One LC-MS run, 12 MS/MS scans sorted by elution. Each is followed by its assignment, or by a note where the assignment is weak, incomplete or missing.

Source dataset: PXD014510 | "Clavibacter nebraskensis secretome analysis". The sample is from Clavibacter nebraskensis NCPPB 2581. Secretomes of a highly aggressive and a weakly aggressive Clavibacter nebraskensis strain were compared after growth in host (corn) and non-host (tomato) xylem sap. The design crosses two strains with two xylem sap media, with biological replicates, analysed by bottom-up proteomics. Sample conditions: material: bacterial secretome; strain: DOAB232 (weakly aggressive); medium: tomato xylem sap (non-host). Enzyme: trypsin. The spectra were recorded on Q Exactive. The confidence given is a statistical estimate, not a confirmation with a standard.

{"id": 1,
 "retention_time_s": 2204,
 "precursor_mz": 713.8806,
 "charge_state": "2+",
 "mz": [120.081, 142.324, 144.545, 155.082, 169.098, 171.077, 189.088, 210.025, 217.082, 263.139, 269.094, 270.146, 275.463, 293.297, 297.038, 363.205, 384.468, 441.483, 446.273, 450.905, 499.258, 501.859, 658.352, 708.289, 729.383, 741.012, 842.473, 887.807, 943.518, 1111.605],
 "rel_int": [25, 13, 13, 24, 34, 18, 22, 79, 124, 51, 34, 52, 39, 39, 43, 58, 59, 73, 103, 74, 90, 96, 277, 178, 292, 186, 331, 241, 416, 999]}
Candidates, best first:
* SEVPATLAPDGTIR, probability 0.99
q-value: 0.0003
Protein: Hypothetical secreted protein (CMN_01218, A0AAI8ZHN6)
Species: Clavibacter nebraskensis
Labelled peaks: 169.098 -> int(PA); 189.088 -> a2; 217.082 -> b2; 270.146 -> int(PAT); 446.273 -> y4; 658.352 -> y6; 729.383 -> y7; 842.473 -> y8; 943.518 -> y9; 1111.605 -> y11

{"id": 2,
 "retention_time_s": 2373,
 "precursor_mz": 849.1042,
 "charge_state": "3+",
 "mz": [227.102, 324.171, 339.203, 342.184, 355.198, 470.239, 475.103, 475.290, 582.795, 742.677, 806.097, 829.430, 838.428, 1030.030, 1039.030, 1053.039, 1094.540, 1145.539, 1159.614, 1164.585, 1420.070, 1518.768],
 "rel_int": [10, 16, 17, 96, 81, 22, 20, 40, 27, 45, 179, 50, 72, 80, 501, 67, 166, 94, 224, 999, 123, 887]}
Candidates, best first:
* MPLQGTTVQAPEKPTQFTDTQVK, probability 0.90
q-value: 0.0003
Protein: Cytochrome bc1 complex cytochrome c subunit (qcrC, A0AAI8ZIN2)
Species: Clavibacter nebraskensis
Labelled peaks: 227.102 -> int(PE); 324.171 -> b3-18; 339.203 -> int(PLQ); 342.184 -> b3; 355.198 -> int(PEK); 470.239 -> b4; 475.290 -> y4; 582.795 -> y10^2; 838.428 -> y7; 1030.030 -> y19-17^2; 1164.585 -> y10; 1518.768 -> y13

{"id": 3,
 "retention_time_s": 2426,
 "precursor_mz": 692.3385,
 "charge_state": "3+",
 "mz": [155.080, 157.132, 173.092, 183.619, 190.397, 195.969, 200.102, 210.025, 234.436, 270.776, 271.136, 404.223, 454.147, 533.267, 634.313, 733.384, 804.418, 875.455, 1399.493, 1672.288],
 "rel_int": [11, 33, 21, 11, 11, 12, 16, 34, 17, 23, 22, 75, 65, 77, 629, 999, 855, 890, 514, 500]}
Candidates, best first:
* ALDDANSAAATAQAAVTEQTR, probability 0.90
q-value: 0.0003
Protein: Conserved secreted protein, NPL/P60 family (CMN_00800, A0AAI8ZH03)
Species: Clavibacter nebraskensis
Labelled peaks: 155.080 -> int(AT-18); 157.132 -> a2; 173.092 -> int(AT); 200.102 -> int(AQ); 404.223 -> y3; 533.267 -> y4; 634.313 -> y5; 733.384 -> y6; 804.418 -> y7; 875.455 -> y8

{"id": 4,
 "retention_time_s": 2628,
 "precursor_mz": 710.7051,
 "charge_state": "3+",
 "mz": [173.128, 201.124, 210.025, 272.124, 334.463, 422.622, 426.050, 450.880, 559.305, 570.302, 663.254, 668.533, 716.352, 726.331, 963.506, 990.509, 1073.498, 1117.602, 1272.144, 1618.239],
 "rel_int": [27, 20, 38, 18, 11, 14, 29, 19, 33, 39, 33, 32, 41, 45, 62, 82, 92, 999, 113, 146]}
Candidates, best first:
* TVLEQQWQPEGSSRPFLK, probability 0.60
Labelled peaks: 173.128 -> a2; 201.124 -> b2; 559.305 -> y10^2; 1117.602 -> y10

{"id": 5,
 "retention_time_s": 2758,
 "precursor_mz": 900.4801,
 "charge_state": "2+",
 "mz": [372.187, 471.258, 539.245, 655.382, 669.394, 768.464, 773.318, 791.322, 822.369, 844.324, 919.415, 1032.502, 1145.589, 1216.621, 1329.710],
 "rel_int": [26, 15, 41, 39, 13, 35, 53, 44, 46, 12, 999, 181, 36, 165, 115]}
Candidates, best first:
* VGSQVIAIIPPADGYGDK, probability 0.90
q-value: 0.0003
Protein: peptidylprolyl isomerase (CMN_02128, A0AAI8ZJG8)
Species: Clavibacter nebraskensis
Labelled peaks: 372.187 -> b4; 471.258 -> b5; 539.245 -> y5; 655.382 -> b7; 768.464 -> b8; 822.369 -> y8; 919.415 -> y9; 1032.502 -> y10; 1145.589 -> y11; 1216.621 -> y12; 1329.710 -> y13

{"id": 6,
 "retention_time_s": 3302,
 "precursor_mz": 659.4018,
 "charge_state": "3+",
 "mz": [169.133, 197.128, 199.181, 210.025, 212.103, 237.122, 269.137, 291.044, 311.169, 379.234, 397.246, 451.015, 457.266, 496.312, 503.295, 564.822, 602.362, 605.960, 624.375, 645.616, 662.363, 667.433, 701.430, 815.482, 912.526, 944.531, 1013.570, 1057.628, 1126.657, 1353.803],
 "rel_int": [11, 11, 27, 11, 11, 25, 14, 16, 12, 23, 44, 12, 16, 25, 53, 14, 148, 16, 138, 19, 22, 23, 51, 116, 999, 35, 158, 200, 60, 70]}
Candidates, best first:
* LIPVTVVQITPNVVTQVR, probability 0.90
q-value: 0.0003
Protein: Large ribosomal subunit protein uL3 (rplC, A0AAI8ZK23)
Species: Clavibacter nebraskensis
Labelled peaks: 169.133 -> int(PV-28); 197.128 -> int(PV); 199.181 -> a2; 212.103 -> int(PN); 311.169 -> int(PNV); 397.246 -> int(PVTV); 496.312 -> int(PVTVV); 503.295 -> y4; 602.362 -> y5; 624.375 -> int(PVTVVQ); 701.430 -> y6; 815.482 -> y7; 912.526 -> y8; 1013.570 -> y9; 1126.657 -> y10

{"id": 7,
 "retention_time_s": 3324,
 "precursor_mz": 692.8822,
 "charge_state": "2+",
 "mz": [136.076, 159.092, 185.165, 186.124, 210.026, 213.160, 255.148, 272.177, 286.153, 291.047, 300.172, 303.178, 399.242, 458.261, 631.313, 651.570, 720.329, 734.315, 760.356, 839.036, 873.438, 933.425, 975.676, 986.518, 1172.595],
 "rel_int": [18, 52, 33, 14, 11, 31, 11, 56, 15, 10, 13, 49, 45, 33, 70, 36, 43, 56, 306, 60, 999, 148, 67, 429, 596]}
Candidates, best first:
* IVWILENVDGAR, probability 0.99
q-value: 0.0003
Protein: Glycerol kinase (glpK, A0AAI8ZIS0)
Species: Clavibacter nebraskensis
Labelled peaks: 159.092 -> immonium W; 185.165 -> a2; 213.160 -> b2; 272.177 -> int(WI-28); 286.153 -> y3-17; 300.172 -> int(WI); 303.178 -> y3; 399.242 -> b3; 631.313 -> y6; 760.356 -> y7; 873.438 -> y8; 986.518 -> y9; 1172.595 -> y10

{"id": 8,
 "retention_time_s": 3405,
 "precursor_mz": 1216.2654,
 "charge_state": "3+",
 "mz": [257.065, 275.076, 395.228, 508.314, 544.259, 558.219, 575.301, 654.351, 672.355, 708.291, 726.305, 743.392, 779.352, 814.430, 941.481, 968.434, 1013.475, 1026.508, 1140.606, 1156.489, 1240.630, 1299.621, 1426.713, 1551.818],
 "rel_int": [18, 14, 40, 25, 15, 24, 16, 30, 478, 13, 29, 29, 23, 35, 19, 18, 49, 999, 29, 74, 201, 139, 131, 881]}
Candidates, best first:
* ADGADQPAPEGFPTVTLADNGAPTITIPDAAPPTETK, probability 0.90
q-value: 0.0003
Protein: peptidylprolyl isomerase (CMN_02128, A0AAI8ZJG8)
Species: Clavibacter nebraskensis
Labelled peaks: 558.219 -> b6; 575.301 -> y5; 654.351 -> y6-18; 672.355 -> y6; 708.291 -> b8-18; 726.305 -> b8; 743.392 -> y7; 814.430 -> y8; 1026.508 -> y10; 1156.489 -> b12; 1240.630 -> y12; 1551.818 -> y15

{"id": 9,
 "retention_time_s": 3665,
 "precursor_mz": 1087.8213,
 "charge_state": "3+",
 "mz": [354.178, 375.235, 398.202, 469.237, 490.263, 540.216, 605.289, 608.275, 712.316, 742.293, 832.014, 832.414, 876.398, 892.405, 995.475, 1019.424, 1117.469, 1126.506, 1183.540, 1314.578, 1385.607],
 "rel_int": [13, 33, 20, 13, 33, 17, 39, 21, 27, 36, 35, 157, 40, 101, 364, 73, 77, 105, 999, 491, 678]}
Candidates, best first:
* DGSEPQQFEVFQSPGSGVAMGMYNLDDSIR, probability 0.90
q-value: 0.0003
Protein: Isocitrate dehydrogenase [NADP] (icdA, A0AAI8ZJD1)
Species: Clavibacter nebraskensis
Labelled peaks: 354.178 -> int(PQQ); 375.235 -> y3; 398.202 -> int(PGSGV); 469.237 -> int(PGSGVA); 490.263 -> y4; 605.289 -> y5; 742.293 -> b7; 832.414 -> y7; 995.475 -> y8; 1117.469 -> b10; 1126.506 -> y9; 1183.540 -> y10; 1314.578 -> y11; 1385.607 -> y12

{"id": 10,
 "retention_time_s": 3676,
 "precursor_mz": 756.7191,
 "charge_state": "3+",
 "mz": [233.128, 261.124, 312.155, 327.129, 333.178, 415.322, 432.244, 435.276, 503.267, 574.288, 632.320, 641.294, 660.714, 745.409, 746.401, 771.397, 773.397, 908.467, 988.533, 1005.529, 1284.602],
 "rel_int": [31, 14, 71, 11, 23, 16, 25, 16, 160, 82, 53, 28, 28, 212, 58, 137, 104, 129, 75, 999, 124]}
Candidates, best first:
* ALFNETLPVDYPYIEAVADK, probability 0.90
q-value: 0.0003
Protein: DNA-directed RNA polymerase subunit beta' (rpoC, A0AAI8ZKA0)
Species: Clavibacter nebraskensis
Labelled peaks: 233.128 -> int(YP-28); 261.124 -> int(YP); 312.155 -> int(PVD); 333.178 -> y3; 432.244 -> y4; 503.267 -> y9^2; 574.288 -> int(PYIEA); 632.320 -> y6; 745.409 -> y7; 771.397 -> b7-18; 908.467 -> y8; 1005.529 -> y9

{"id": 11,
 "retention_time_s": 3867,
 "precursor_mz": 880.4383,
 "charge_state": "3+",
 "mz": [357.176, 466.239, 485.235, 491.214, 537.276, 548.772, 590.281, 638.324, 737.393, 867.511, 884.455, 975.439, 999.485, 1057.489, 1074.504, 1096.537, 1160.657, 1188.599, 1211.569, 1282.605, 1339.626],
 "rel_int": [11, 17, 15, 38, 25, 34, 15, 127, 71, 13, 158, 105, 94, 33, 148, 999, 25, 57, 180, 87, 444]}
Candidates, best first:
* LADNAPTYEVLLGADPDFVTASFGR, probability 0.99
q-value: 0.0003
Protein: Fe3+-siderophore ABC transporter,substrate binding protein (CMN_00335, A0AAI8ZG53)
Species: Clavibacter nebraskensis
Labelled peaks: 357.176 -> int(LGAD); 466.239 -> y4; 485.235 -> b5; 491.214 -> int(PTYE); 537.276 -> y5; 548.772 -> y10^2; 590.281 -> int(PTYEV); 638.324 -> y6; 737.393 -> y7; 884.455 -> y8; 975.439 -> b9; 999.485 -> y9; 1057.489 -> b10-17; 1074.504 -> b10; 1096.537 -> y10; 1211.569 -> y11; 1282.605 -> y12; 1339.626 -> y13

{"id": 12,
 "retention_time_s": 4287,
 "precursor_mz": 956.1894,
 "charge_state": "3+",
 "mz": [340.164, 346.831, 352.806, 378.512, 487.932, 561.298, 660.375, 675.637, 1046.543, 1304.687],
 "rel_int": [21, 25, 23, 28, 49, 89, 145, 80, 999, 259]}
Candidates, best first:
* LNVGDTAIAIGAPLGLSGTVTDGIVSALDR, probability 0.60
Labelled peaks: 561.298 -> y5; 660.375 -> y6; 1046.543 -> y10